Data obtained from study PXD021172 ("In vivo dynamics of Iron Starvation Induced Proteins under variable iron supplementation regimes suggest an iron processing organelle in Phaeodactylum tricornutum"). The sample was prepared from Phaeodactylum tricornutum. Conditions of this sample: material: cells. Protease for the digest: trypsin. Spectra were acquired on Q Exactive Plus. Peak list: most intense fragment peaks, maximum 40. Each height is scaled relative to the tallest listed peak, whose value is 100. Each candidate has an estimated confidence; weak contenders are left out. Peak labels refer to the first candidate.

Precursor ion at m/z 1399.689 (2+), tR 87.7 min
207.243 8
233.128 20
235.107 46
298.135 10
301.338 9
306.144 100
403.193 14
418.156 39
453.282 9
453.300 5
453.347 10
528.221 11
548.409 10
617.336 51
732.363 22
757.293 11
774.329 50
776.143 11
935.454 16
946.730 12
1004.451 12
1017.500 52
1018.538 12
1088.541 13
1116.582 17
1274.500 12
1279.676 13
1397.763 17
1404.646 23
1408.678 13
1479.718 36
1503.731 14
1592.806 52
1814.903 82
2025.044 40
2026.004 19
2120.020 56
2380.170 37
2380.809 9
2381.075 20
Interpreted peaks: 306.144 -> b3, 2120.020 -> y19, 1592.806 -> y14, 1017.500 -> y9, 617.336 -> y6, 235.107 -> b2, 1479.718 -> y13, 732.363 -> y7, 1116.582 -> y10, 1408.678 -> y12
Candidate: YAALPYPDDTVLAEYVWVDAVGNTR, probability 90%
Modified residues: none; Formula: C129H188N30O40; Bonds covered: 10 of 24; Organism: Phaeodactylum tricornutum